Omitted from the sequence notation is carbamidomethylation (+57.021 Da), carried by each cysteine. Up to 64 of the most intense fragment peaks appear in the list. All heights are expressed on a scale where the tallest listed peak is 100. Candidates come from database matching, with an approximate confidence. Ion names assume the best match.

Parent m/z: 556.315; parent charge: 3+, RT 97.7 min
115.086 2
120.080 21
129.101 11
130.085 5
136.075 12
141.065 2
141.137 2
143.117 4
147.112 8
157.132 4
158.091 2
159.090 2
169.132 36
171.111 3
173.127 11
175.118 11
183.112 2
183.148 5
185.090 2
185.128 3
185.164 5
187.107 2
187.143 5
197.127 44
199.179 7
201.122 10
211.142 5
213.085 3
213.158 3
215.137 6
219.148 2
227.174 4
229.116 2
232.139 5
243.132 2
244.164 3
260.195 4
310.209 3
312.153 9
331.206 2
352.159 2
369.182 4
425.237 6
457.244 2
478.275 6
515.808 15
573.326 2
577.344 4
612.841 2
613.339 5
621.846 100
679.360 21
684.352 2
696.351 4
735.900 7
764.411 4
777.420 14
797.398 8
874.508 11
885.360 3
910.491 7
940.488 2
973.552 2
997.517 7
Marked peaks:
175.12: y_1 +R
232.14: y_2 +G
331.21: y_3 +V
478.28: y_4 +F
577.34: y_5 +V
874.51: y_8 +PTV
515.81: y_9++ +R
573.33: y_10++ +D
621.85: y_11++ +P
679.36: y_12++ +D
735.90: y_13++ +I
764.41: y_14++ +G
197.13: b_2 +[Delta:H(2)C(2)]-LG
310.21: b_3 +I
425.24: b_4 +D
158.09: y_1-NH3
612.84: y_11-H2O++
613.34: y_11-NH3++
169.13: a_2
143.12: internal GI-CO
171.11: internal GI
173.13: internal TV-CO
183.11: internal TV-H2O
185.09: internal DP-CO
201.12: internal TV
213.09: internal DP
229.12: internal ID
120.08: F immonium
Call: [Delta:H(2)C(2)]-LGIDPDRPTVVFVGR [more likely than not, 75%] / none of these [less likely, 25%]
Precursor neutral mass: 1665.923 Da

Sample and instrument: Protease used: trypsin. Precursors were fragmented using HCD; instrument: Q Exactive Plus.